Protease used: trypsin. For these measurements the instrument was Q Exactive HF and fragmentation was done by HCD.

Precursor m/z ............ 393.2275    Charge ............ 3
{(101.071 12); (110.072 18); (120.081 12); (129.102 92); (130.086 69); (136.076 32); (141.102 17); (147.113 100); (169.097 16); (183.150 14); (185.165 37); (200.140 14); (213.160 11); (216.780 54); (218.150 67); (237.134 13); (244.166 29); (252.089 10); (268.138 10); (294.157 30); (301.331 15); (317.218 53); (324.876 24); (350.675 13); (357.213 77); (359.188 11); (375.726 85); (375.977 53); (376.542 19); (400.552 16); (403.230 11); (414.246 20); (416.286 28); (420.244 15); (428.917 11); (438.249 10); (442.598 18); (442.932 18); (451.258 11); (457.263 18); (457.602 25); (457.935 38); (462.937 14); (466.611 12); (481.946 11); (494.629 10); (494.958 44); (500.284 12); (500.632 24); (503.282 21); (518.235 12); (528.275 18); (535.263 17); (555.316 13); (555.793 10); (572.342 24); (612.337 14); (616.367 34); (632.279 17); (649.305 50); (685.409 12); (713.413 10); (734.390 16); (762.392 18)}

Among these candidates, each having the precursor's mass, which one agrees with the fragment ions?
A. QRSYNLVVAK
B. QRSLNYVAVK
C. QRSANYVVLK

Choice A, QRSYNLVVAK.

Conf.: 99%
Peaks accounted for: 147.11: y1 | 129.10: y1-H2O | 130.09: y1-NH3 | 218.15: y2 | 317.22: y3 | 649.31: b5 | 136.08: immonium Y | 416.29: y4 | 762.39: b6 | 632.28: b5-NH3 | 535.26: b4 | 734.39: a6 | 200.14: y2-H2O | 101.07: a1 | 518.24: b4-NH3 | 438.25: y8-H2O++ | 268.14: b4++